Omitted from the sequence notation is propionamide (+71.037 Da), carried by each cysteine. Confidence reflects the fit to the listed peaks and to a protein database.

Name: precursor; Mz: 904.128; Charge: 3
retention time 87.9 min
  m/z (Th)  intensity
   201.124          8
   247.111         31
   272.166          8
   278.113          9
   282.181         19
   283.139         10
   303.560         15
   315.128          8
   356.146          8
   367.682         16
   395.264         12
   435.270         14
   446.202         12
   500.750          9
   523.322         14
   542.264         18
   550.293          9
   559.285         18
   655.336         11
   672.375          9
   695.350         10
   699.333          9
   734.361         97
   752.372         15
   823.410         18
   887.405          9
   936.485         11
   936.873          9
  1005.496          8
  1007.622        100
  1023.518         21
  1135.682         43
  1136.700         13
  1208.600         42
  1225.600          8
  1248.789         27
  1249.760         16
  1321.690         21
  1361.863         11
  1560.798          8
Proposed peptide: QDATSTITSIASNVIGQSLAW(+15.99)DFIR [0.40]
Neutral mass: 2709.362 Da
Peaks accounted for: y5-H2O 734.361; y10 1208.600; y11 1321.690; y8 1023.518; y6 823.410; y5-H2O^2 367.682; y5 752.372; y3 435.270; y7 936.485; b7-H2O 699.333; b9-H2O 887.405; y4 550.293; y8-H2O 1005.496; b3 315.128

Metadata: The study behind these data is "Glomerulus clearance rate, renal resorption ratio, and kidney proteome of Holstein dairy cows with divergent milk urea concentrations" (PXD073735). Origin (species): Bos taurus. Conditions of this sample: strain: German Holstein; material: kidney cortex and medulla; medium: total mixed ration, 15% crude protein. Proteolysis: trypsin. Mass spectrometer used: Q Exactive HF.